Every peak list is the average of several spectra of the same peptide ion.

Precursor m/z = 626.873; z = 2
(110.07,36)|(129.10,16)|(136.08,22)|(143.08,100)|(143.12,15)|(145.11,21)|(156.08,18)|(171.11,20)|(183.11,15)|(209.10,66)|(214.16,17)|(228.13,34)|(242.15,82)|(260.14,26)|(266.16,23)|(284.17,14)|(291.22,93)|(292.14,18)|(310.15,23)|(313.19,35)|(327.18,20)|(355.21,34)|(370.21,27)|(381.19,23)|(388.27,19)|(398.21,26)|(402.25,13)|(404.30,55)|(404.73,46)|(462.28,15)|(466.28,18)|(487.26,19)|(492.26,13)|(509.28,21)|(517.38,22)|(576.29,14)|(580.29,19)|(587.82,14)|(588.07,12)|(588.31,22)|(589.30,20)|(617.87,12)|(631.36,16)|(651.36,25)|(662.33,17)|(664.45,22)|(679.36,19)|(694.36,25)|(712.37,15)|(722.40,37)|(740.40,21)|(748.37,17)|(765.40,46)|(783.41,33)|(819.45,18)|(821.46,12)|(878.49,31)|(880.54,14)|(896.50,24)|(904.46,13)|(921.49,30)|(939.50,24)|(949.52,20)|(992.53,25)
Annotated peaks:
- 291.22: y1 +K[iTRAQ4plex]
- 404.30: y2 +L
- 517.38: y3 +L
- 664.45: y4 +F
- 880.54: y6 +SE
- 260.14: b1 +[iTRAQ4plex]-D
- 589.30: b4 +ISE
- 355.21: b2-H2O
- 617.87: parent-H2O(2+)
- 145.11: tag ion
Match: [iTRAQ4plex]-DISEFLLK[iTRAQ4plex]
Chance of being right: 0.99
Modified residues: an iTRAQ 4-plex tag on the N-terminus and an iTRAQ 4-plex tag on K8; Chemical formula: C53[13C]6H97N11[15N]2O16; Theoretical neutral mass: 1251.7318 Da; Matched intensity: 19%; Bond coverage: 6 of 7; Order not shown by the fragments: S3-E4

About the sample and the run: The biological source of the sample is Plasmodium falciparum. Acquired with HCD fragmentation.